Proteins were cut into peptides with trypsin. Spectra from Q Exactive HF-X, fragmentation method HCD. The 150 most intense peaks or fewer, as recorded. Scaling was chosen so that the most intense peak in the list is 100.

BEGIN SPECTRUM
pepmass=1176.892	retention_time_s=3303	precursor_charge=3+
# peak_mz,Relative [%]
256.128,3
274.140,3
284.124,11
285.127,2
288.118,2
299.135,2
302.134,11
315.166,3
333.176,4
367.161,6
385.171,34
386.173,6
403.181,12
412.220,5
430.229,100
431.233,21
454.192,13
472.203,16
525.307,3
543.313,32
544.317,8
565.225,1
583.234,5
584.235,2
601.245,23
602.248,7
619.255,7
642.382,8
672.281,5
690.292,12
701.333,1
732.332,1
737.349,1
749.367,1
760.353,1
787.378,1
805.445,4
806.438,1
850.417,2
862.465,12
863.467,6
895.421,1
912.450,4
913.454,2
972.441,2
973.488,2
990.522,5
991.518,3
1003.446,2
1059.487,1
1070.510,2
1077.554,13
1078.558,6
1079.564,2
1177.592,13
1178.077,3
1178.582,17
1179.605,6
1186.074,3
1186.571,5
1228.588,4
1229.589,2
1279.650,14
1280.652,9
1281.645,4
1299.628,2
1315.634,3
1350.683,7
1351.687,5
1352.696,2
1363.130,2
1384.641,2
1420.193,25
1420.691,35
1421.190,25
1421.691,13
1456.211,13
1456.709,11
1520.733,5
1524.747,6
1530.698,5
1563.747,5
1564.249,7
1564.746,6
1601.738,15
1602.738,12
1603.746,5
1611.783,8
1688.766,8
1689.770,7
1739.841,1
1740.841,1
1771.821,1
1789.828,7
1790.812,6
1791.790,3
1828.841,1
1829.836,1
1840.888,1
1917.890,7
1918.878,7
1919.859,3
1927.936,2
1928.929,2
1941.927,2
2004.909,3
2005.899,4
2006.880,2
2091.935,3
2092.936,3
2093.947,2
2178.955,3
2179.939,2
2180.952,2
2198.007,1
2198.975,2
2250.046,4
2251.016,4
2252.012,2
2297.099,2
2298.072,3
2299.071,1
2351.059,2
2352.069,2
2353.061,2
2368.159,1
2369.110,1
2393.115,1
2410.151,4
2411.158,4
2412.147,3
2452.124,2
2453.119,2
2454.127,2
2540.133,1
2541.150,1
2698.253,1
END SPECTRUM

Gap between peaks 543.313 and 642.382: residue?
A gap of 99.069 fits valine (V), residue mass 99.068.

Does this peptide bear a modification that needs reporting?
Yes, the peptide has acetylation on the N-terminus.

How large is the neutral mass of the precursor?
3527.654 Da, found by subtracting 1.00728 from the m/z and multiplying the difference by 3.

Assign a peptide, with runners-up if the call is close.
  [Acetyl]-SATTSEAPNSAVSREASTQSSSATTSQGYVLPEGK	99%

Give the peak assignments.
m/z 430.23: y4
m/z 1420.69: y28^2+ iso1
m/z 385.17: b4-18
m/z 543.31: y5
m/z 1420.19: y28^2+
m/z 1421.19: y28^2+ iso2
m/z 601.25: b6-18
m/z 431.23: y4 iso1
m/z 472.20: b5-18
m/z 1601.74: b16
m/z 1279.65: y12
m/z 1421.69: y28^2+ iso3
m/z 1077.55: y10
m/z 690.29: b7
m/z 862.47: y8
m/z 1602.74: b16 iso1
m/z 403.18: b4
m/z 284.12: b3-18
m/z 302.13: b3
m/z 1280.65: y12 iso1
m/z 642.38: y6
m/z 544.32: y5 iso1
m/z 1611.78: y16
m/z 1688.77: b17
m/z 1564.25: y31^2+ iso1
m/z 1350.68: y13
m/z 1917.89: b19
m/z 1689.77: b17 iso1
m/z 1789.83: b18
m/z 1918.88: b19 iso1
m/z 619.26: b6
m/z 602.25: b6-18 iso1
m/z 1078.56: y10 iso1
m/z 863.47: y8 iso1
m/z 1524.75: y15
m/z 386.17: b4-18 iso1
m/z 1564.75: y31^2+ iso2
m/z 1351.69: y13 iso1
m/z 990.52: y9
m/z 1603.75: b16 iso2
m/z 1563.75: y31^2+
m/z 1186.57: y23^2+ iso1
m/z 1530.70: b15
m/z 672.28: b7-18
m/z 412.22: y4-18
m/z 1281.65: y12 iso2
m/z 805.45: y7
m/z 333.18: y3
m/z 2005.90: b20 iso1
m/z 1186.07: y23^2+
m/z 2004.91: b20
m/z 2092.94: b21 iso1
m/z 2091.94: b21
m/z 315.17: y3-18
m/z 2178.96: b22
m/z 525.31: y5-18
m/z 991.52: y9 iso1
m/z 274.14: a3
m/z 299.14: internal-PNS
m/z 2352.07: b24 iso1
m/z 1079.56: y10 iso2
m/z 2453.12: b25 iso1
m/z 973.49: y9-17
m/z 1352.70: y13 iso2
m/z 1927.94: y19
m/z 1384.64: b14-17
m/z 2351.06: b24
m/z 2452.12: b25
m/z 288.12: internal-SEA
m/z 2353.06: b24 iso2
m/z 1928.93: y19 iso1
m/z 2454.13: b25 iso2
m/z 2093.95: b21 iso2
m/z 285.13: b3-18 iso1
m/z 1739.84: y17
m/z 701.33: b14^2+
m/z 895.42: b18^2+
m/z 1771.82: b18-18
m/z 1740.84: y17 iso1
m/z 1840.89: y18

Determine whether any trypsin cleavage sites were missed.
missed=1; after R14.